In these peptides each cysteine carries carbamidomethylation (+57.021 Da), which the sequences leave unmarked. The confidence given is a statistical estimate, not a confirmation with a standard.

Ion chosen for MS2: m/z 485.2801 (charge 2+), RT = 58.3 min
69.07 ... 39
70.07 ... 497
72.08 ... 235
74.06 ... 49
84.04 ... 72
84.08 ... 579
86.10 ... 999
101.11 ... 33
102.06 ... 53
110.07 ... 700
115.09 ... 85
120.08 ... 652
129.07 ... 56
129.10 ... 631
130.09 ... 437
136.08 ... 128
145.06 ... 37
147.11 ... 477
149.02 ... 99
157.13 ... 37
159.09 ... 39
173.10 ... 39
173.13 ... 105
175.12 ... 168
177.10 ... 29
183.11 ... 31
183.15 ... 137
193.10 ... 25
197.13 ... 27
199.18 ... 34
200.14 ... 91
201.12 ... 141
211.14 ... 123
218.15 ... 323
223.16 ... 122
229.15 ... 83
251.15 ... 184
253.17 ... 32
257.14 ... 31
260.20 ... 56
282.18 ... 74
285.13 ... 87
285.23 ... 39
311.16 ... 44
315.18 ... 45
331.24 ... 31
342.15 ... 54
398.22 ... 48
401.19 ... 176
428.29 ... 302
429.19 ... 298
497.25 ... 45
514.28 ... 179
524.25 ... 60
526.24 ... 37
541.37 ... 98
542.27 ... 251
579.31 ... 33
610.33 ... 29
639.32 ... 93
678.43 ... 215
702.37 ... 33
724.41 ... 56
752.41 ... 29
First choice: SGFHLPIAK, secure
Modified residues: none
Share of listed intensity explained: 81%
Bonds covered: 7 of 8
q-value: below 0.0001
Observed mass: 968.546 Da
Ions assigned:
69.07 ... 39 "none"
70.07 ... 497 "immonium P"
72.08 ... 235 "none"
74.06 ... 49 "none"
84.04 ... 72 "none"
84.08 ... 579 "immonium K-NH3"
86.10 ... 999 "immonium L/I"
101.11 ... 33 "immonium K"
102.06 ... 53 "none"
110.07 ... 700 "immonium H"
115.09 ... 85 "none"
120.08 ... 652 "immonium F"
129.07 ... 56 "none"
129.10 ... 631 "y1-H2O"
130.09 ... 437 "y1-NH3"
136.08 ... 128 "none"
145.06 ... 37 "b2"
147.11 ... 477 "y1"
149.02 ... 99 "none"
157.13 ... 37 "none"
159.09 ... 39 "none"
173.10 ... 39 "none"
173.13 ... 105 "none"
175.12 ... 168 "none"
177.10 ... 29 "none"
183.11 ... 31 "none"
183.15 ... 137 "LP-CO internal"
193.10 ... 25 "none"
197.13 ... 27 "none"
199.18 ... 34 "none"
200.14 ... 91 "y2-H2O"
201.12 ... 141 "y2-NH3"
211.14 ... 123 "LP internal"
218.15 ... 323 "y2"
223.16 ... 122 "HL-CO internal"
229.15 ... 83 "none"
251.15 ... 184 "HL internal"
253.17 ... 32 "none"
257.14 ... 31 "FH-CO internal"
260.20 ... 56 "none"
282.18 ... 74 "PIA internal"
285.13 ... 87 "FH internal"
285.23 ... 39 "none"
311.16 ... 44 "b6-H2O^2+"
315.18 ... 45 "none"
331.24 ... 31 "none"
342.15 ... 54 "GFH internal"
398.22 ... 48 "FHL internal"
401.19 ... 176 "a4"
428.29 ... 302 "y4"
429.19 ... 298 "b4"
497.25 ... 45 "none"
514.28 ... 179 "a5"
524.25 ... 60 "none"
526.24 ... 37 "none"
541.37 ... 98 "y5"
542.27 ... 251 "b5"
579.31 ... 33 "none"
610.33 ... 29 "none"
639.32 ... 93 "b6"
678.43 ... 215 "y6"
702.37 ... 33 "none"
724.41 ... 56 "a7"
752.41 ... 29 "b7"

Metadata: The sample is from Schistosoma mansoni. Experimental condition: material: male head; time: adult, 45 days after mouse infection; sex: male. The sample was digested using trypsin.